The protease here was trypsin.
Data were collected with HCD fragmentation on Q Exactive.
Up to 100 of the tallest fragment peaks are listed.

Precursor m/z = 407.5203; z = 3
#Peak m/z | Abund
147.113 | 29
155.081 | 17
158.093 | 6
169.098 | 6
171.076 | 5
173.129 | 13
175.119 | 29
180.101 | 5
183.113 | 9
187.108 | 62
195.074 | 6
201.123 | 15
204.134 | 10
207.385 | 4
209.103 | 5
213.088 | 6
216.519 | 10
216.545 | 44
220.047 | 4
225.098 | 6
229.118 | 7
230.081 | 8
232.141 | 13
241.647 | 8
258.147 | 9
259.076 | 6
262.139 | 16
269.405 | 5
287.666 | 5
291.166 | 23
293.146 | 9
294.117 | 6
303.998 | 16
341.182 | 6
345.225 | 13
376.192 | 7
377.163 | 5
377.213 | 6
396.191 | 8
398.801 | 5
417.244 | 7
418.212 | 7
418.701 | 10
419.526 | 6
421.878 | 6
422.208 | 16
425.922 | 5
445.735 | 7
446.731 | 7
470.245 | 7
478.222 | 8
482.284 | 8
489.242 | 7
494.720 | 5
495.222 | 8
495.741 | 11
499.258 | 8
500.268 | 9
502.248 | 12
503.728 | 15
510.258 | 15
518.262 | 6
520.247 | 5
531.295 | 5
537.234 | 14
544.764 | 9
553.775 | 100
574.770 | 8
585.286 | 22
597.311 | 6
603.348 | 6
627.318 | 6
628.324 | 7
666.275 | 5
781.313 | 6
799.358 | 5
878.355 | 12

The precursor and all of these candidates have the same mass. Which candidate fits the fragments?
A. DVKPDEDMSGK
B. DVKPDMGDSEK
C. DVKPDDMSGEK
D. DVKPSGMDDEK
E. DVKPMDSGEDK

DVKPDEDMSGK, candidate A.

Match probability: 99%
Labelled peaks: y1 at 147.113, a2 at 187.108, y2 at 204.134, y3 at 291.166, int KPD at 341.182, y4 at 422.208, y9-H2O++ at 494.720, y9-NH3++ at 495.222, y9++ at 503.728, y5 at 537.234, y6 at 666.275, y8 at 878.355